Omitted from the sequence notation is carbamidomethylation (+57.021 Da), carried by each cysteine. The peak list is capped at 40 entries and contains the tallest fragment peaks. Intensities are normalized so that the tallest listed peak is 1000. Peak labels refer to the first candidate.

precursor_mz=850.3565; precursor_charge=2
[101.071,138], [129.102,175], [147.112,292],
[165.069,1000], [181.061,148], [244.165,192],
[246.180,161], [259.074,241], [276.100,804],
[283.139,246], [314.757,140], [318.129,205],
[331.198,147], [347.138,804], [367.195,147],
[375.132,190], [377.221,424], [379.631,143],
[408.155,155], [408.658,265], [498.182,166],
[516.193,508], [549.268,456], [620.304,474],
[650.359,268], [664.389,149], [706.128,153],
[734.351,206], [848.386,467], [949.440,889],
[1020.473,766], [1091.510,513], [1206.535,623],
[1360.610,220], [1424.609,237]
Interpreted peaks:
| m/z | ion |
|---|---|
| 147.112 | y1 |
| 246.180 | y2 |
| 377.221 | y3 |
| 549.268 | y5 |
| 620.304 | y6 |
| 734.351 | y7 |
| 848.386 | y8 |
| 949.440 | y9 |
| 1020.473 | y10 |
| 1091.510 | y11 |
| 1206.535 | y12 |
| 1424.609 | y14 |
| 276.100 | b2 |
| 347.138 | b3 |
| 129.102 | y1-H2O |
| 1360.610 | y14-CH4SO |
| 259.074 | b2-NH3 |
| 283.139 | b3-CH4SO |
| 375.132 | int AGDM |
| 101.071 | immonium Q |
Candidate: M(ox)QAM(ox)DAATNNAGDMVK [99%]
Mods: oxidation on M1 and oxidation on M4
Chemical formula: C65H110N20O27S3
Monoisotopic mass: 1698.7011 Da
Precursor error: -1.6 ppm
Observed mass: 1698.698 Da

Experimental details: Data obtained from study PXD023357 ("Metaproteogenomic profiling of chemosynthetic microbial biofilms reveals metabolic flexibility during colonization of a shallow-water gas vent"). Metaproteogenomic study of filamentous chemosynthetic microbial biofilms at a shallow-water CO2/H2S gas vent, comparing a young biofilm (grown 4 days on glass slides) with an established filament community on rocks. One sample of each stage was analysed by label-free metaproteomics, with metagenomes used for protein identification. The sample: organism: microbial mat metagenome (Epsilon- and Gammaproteobacteria); material: filamentous microbial biofilm; setting: shallow-water marine gas vent, about 3 m depth; extract: total protein, Laemmli buffer and urea, in-gel trypsin digest; method: label-free nanoLC-MS/MS, C18, Q Exactive HF, data-dependent acquisition. Proteins were proteolysed with trypsin.